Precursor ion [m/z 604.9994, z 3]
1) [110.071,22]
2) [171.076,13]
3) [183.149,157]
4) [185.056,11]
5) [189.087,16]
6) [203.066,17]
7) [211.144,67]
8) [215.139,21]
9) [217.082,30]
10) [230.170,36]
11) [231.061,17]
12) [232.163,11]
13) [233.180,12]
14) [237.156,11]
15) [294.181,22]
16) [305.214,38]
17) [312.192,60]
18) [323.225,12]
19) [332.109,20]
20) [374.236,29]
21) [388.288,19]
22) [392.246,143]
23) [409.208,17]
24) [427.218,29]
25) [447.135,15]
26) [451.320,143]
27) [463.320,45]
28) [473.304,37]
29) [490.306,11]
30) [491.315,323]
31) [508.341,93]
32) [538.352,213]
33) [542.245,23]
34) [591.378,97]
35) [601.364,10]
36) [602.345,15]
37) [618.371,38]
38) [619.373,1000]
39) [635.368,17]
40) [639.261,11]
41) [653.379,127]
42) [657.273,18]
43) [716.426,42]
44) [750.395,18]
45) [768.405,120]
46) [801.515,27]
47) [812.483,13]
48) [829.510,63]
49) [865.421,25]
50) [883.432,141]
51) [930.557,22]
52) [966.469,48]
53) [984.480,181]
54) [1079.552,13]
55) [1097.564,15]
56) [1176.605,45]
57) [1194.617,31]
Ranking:
1. (tmtpro)-SVQPLTDDDSK(tmtpro) - confident
PTMs: a TMTpro tag on the N-terminus and a TMTpro tag on K11 | Error: +0.1 ppm | Explained intensity: 91% | Organism: Rattus norvegicus
Explained peaks:
y1 451.320
y2 538.352
y3 653.379
y4 768.405
y5 883.432
y6 984.480
y7 1097.564
y8 1194.617
b1 392.246
b2 491.315
b3 619.373
b4 716.426
b5 829.510
b6 930.557
y3-H2O 635.368
y4-H2O 750.395
y5-H2O 865.421
y6-H2O 966.469
y7-H2O 1079.552
y8-H2O 1176.605
b2-H2O 473.304
b3-H2O 601.364
b3-NH3 602.345
b5-NH3 812.483
a2 463.320
a3 591.378
a5 801.515
internal-PL-CO 183.149
internal-DS-H2O 185.056
internal-TD-CO 189.087
internal-DS 203.066
internal-PL 211.144
internal-LT 215.139
internal-TD 217.082
internal-DD 231.061
internal-PLT-H2O 294.181
internal-PLT 312.192
internal-TDD 332.109
internal-PLTD 427.218
internal-TDDD 447.135
internal-PLTDD 542.245
internal-PLTDDD 657.273
whole tag 305.214

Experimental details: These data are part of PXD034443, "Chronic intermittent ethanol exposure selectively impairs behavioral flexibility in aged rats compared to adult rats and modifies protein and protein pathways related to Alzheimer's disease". Origin (species): Rattus norvegicus. Sample details: material: hippocampus; time: young adult (8 weeks old at start); tmt mix: ethanol gavage and water gavage rats; fraction: 19. Peptides were produced with trypsin as the protease. The peptides were measured on Q Exactive HF.